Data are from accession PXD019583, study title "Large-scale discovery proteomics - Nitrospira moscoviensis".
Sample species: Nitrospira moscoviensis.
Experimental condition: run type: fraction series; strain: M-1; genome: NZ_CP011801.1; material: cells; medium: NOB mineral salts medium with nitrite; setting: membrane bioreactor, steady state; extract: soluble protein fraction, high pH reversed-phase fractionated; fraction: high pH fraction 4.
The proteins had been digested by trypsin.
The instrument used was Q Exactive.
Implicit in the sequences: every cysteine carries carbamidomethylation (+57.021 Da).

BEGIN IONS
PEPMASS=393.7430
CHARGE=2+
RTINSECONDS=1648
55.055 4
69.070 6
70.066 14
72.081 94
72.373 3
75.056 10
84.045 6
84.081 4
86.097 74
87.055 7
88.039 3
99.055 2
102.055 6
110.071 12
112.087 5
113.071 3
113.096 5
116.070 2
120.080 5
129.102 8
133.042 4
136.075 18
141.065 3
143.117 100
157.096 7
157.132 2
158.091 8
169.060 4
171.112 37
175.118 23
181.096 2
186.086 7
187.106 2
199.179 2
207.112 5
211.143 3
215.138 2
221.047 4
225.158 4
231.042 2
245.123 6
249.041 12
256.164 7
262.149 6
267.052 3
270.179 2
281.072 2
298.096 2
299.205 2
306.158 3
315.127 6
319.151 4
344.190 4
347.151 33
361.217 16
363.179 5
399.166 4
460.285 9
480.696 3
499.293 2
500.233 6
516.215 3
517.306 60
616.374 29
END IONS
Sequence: GIVGVVSR, probability 99%
Modifications: none
Formula: C34H63N11O10
Calculated monoisotopic mass: 785.4759 Da
Mass error: -5.7 ppm
Share of listed intensity explained: 67%
Backbone bonds with an ion: 6 of 7
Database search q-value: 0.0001
Protein match: Succinate--CoA ligase [ADP-forming] subunit alpha (sucD, A0A0K2G850)
Residues: 146-153
Taxon: Nitrospira moscoviensis
Measured neutral mass: 785.471 Da
Annotated peaks:
72.081 → V immonium
86.097 → L/I immonium
112.087 → R-NH3 immonium
129.102 → int VG-CO
143.117 → a2
157.096 → int VG
158.091 → y1-NH3
171.112 → b2
175.118 → y1
187.106 → int VS
245.123 → y2-NH3
256.164 → int VGV
262.149 → y2
270.179 → b3
344.190 → y3-NH3
361.217 → y3
460.285 → y4
499.293 → y5-H2O
517.306 → y5
616.374 → y6